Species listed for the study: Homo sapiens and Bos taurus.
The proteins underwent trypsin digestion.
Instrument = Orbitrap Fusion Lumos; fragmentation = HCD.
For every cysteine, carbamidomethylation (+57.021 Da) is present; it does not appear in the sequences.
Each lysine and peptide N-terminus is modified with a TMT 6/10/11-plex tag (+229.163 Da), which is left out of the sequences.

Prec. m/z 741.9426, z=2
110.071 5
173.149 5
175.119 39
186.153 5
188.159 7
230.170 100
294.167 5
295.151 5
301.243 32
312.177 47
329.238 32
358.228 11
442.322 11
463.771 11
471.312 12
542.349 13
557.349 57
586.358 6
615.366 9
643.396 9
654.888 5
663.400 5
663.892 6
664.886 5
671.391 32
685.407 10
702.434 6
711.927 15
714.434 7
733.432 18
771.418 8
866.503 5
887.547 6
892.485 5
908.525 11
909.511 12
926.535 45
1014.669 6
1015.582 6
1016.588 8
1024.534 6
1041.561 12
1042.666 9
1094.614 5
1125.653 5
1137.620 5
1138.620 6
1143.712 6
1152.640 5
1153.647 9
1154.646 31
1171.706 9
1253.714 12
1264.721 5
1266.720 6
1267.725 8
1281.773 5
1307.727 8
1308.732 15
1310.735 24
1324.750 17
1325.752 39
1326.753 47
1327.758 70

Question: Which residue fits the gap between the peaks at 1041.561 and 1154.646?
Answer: The residue mass of leucine or isoleucine (L/I) is 113.084, which matches the gap of 113.085.

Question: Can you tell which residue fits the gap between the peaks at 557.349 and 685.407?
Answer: They sit 128.058 apart, and that matches glutamine (Q) (residue mass 128.059).

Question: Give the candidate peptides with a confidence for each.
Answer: VLDQKEHR (0.99)

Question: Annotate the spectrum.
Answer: immonium H = 110.071, y1 = 175.119, cleaved tag = 230.170, y2-H2O = 294.167, y2-NH3 = 295.151, a1 = 301.243, y2 = 312.177, b1 = 329.238, b2 = 442.322, y5 2+ = 463.771, b3 = 557.349, b6 2+ = 586.358, int QKE = 615.366, b7 2+ = 654.888, b4 = 685.407, int LDQK = 714.434, parent-NH3 2+ = 733.432, y5-H2O = 908.525, y5-NH3 = 909.511, y5 = 926.535, a5 = 1014.669, y6-NH3 = 1024.534, y6 = 1041.561, b5 = 1042.666, y7-NH3 = 1137.620, y7-NH3 isotope = 1138.620, a6 = 1143.712, y7 = 1154.646, b6 = 1171.706

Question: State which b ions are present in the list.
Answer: b1, b2, b3, b4, b5, b6 and b7.

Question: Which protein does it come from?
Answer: Heterogeneous nuclear ribonucleoprotein A/B (HNRNPAB, Q99729, Homo sapiens), residues 126 to 133 (other genes whose proteins hold it: 1).

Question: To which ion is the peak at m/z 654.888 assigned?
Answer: The annotation at m/z 654.888 is b7 2+, which stands for the first 7 residues (VLDQKEH), charge 2+.

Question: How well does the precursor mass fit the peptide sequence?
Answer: Theoretical m/z 741.9433; mass error -0.9 ppm.